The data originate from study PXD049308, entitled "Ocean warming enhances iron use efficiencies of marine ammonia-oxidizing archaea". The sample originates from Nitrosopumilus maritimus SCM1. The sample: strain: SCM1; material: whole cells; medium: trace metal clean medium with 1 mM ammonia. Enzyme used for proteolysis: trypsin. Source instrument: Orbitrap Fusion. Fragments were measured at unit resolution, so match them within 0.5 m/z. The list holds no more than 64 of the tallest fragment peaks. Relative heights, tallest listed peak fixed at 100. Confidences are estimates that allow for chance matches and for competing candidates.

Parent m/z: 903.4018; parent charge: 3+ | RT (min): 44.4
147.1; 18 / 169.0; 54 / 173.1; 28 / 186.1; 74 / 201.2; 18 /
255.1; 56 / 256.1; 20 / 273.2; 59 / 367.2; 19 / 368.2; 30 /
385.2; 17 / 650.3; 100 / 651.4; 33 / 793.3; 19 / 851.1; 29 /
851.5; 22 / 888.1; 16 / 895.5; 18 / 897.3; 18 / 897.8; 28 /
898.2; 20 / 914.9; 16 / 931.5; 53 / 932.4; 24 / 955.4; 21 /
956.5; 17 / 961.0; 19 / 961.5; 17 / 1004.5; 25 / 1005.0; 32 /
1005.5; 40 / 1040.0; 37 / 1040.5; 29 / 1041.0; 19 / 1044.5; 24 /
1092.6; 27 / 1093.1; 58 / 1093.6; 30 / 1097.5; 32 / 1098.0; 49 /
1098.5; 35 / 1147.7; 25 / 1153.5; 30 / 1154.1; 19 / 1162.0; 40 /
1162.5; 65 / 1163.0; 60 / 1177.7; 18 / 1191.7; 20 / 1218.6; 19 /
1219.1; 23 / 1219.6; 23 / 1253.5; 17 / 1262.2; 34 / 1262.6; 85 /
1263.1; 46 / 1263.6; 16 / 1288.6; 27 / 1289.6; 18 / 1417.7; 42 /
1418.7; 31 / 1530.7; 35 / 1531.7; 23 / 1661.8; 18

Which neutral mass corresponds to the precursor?
That works out to 2707.184 Da: (m/z − 1.00728) × 3.

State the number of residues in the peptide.
Residues: 24.

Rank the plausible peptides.
GQSIEDASMQMIEDEIGSHPYNEK (0.99)

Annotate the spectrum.
147.1 y1 | 186.1 b2 | 255.1 b3-H2O | 273.2 b3 | 368.2 b4-H2O | 650.3 y5 | 651.4 y5 isotope | 895.5 y15++ | 897.8 prec-H2O+++ | 931.5 y8 | 932.4 y8 isotope | 961.0 y16++ | 1004.5 y17++ | 1040.0 y18++ | 1044.5 y9 | 1097.5 y19++ | 1162.0 y20++ | 1218.6 y21++ | 1253.5 y22-NH3++ or y22-H2O++ | 1262.2 y22++ | 1288.6 y11 | 1289.6 y11 isotope | 1417.7 y12 | 1418.7 y12 isotope | 1530.7 y13 | 1531.7 y13 isotope | 1661.8 y14

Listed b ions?
b2 and b3.

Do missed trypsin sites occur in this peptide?
Zero missed sites.

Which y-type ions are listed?
y1, y5, y8, y9, y11, y12, y13, y14, y15, y16, y17, y18, y19, y20, y21 and y22.